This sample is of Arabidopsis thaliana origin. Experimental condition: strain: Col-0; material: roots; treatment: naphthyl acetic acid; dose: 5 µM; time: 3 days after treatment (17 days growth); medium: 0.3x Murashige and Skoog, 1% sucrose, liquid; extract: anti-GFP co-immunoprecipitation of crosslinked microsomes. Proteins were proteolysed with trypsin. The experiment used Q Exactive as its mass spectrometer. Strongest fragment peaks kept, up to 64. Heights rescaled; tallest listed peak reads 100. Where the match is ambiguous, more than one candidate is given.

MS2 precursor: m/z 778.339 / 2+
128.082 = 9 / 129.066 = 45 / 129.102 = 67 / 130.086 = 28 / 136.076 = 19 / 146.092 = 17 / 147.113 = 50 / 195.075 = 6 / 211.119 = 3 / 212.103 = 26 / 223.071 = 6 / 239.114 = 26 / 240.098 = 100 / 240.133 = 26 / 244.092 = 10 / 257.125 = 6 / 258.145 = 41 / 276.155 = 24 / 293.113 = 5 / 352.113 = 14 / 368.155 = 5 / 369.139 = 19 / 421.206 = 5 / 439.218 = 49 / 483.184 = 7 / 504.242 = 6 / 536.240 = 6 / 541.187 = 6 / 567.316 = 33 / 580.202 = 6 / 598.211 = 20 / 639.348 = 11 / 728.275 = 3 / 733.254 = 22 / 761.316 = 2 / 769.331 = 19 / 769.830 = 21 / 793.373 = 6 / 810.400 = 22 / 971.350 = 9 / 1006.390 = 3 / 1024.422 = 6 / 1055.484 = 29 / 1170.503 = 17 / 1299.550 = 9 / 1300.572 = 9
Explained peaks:
147.113 → y1
276.155 → y2
439.218 → y3
567.316 → y4
810.400 → y6
1055.484 → y9
1170.503 → y10
1299.550 → y11
257.125 → b2
129.102 → y1-H2O
130.086 → y1-NH3
258.145 → y2-H2O
421.206 → y3-H2O
793.373 → y6-NH3
239.114 → b2-H2O
240.098 → b2-NH3
368.155 → b3-H2O
369.139 → b3-NH3
483.184 → b4-H2O
541.187 → b5-NH3
598.211 → b6-NH3
728.275 → b7-H2O
971.350 → b9-H2O
769.331 → parent-H2O 2+
769.830 → parent-NH3 2+
244.092 → internal NE
293.113 → internal YE
136.076 → Y immonium
Possible sequences:
* QQEDGGMNEKYEK | 0.99
Modifications: none
Formula: C63H98N18O26S
Theoretical neutral mass: 1554.6620 Da
Matched intensity: 75%
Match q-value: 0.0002